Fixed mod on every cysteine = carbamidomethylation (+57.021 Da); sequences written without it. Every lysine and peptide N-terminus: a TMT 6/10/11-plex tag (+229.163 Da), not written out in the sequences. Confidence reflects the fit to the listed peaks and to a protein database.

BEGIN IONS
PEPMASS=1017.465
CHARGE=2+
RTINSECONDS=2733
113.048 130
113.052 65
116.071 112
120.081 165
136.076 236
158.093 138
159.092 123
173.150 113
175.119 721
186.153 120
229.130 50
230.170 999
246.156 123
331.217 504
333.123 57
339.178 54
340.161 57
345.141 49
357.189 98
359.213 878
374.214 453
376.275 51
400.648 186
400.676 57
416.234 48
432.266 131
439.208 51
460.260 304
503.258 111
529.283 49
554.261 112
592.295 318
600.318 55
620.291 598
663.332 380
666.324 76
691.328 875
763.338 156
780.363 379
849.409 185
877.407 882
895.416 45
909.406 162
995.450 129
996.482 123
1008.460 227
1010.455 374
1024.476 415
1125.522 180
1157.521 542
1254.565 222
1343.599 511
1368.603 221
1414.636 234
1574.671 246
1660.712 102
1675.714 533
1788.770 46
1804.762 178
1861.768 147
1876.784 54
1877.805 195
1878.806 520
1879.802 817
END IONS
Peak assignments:
* 120.08 = F immonium
* 136.08 = Y immonium
* 158.09 = y1-NH3
* 159.09 = W immonium
* 175.12 = y1
* 229.13 = y2-NH3
* 230.17 = tag ion
* 246.16 = y2
* 331.22 = a1
* 333.12 = int TCA
* 345.14 = int TEN
* 357.19 = y3-NH3
* 359.21 = b1
* 374.21 = y3
* 432.27 = a2
* 460.26 = b2
* 503.26 = y4
* 592.30 = a3
* 620.29 = b3
* 663.33 = a4
* 666.32 = y5
* 691.33 = b4
* 763.34 = y6-NH3
* 780.36 = y6
* 849.41 = a5
* 877.41 = b5
* 909.41 = y7
* 996.48 = a6
* 1008.46 = parent-H2O^2+
* 1010.46 = y8
* 1024.48 = b6
* 1125.52 = b7
* 1157.52 = y9
* 1254.57 = b8
* 1343.60 = y10
* 1368.60 = b9
* 1414.64 = y11
* 1574.67 = y12
* 1660.71 = b11
* 1675.71 = y13
* 1788.77 = b12
ID: ETCAWFTENYEQAR [almost certain]
Chemical formula: C86[13C]4H129N22[15N]O29S
Cleavages seen: 13 of 13
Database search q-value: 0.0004
From protein: GDP-L-fucose synthase (Gfus, G3V762)
Species: Rattus norvegicus
Neutral mass: 2032.915 Da

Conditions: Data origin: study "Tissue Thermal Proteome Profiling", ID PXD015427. The specimen is from Rattus norvegicus. Thermal proteome profiling is applied to tissues from animals dosed with the histone deacetylase inhibitor panobinostat, and to whole blood, to map proteome-wide thermal stability and organ-specific target and off-target engagement. Samples heated across a temperature range are multiplexed with TMT10 labels, so each run holds several temperature points. Heated tissue or blood lysates processed with modified SP3, trypsin digestion, TMT10 labelling; shotgun LC-MS/MS on Q Exactive and Orbitrap Fusion Lumos. Enzyme used for proteolysis: trypsin. Fragmentation: HCD.